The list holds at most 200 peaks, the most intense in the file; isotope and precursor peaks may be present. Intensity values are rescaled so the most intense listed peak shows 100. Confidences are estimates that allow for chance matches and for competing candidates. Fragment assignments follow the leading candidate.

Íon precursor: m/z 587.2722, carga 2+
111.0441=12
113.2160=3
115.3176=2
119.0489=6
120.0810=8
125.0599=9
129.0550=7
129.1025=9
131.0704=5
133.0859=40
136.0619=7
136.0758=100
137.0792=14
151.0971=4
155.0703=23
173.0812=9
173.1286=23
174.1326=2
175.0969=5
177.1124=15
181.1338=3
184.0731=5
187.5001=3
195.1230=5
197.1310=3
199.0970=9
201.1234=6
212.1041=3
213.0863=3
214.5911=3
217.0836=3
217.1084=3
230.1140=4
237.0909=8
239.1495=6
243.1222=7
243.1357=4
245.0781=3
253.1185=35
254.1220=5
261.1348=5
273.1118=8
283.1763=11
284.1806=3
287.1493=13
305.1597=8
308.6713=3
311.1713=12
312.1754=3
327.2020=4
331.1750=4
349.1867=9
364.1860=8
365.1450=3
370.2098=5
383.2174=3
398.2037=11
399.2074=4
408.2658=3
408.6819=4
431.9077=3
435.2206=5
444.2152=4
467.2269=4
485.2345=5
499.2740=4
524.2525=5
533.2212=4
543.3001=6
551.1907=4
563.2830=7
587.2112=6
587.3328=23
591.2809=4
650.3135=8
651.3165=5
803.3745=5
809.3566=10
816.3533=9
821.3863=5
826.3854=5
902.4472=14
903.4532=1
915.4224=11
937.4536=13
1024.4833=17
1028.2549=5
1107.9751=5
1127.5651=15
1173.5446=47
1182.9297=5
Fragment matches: 237.0909 -> y2; 245.0781 -> b2; 809.3566 -> b6; 937.4536 -> b7; 1024.4833 -> b8; 217.0836 -> a2; 1173.5446 -> precursor; 120.0810 -> Imm-F
Best candidate: DENRFFKSM, 80%
Observed mass: 1172.530 Da

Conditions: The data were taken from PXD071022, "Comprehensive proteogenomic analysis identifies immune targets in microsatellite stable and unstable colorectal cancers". The sample was obtained from Homo sapiens. Experimental condition: material: primary tumor tissue (rectum); clinical group: rectum adenocarcinoma; extract: HLA class I peptides (W6/32 immunoprecipitation). Was there a digestion step? No, the peptides were measured without protease treatment. Recorded on Orbitrap Ascend.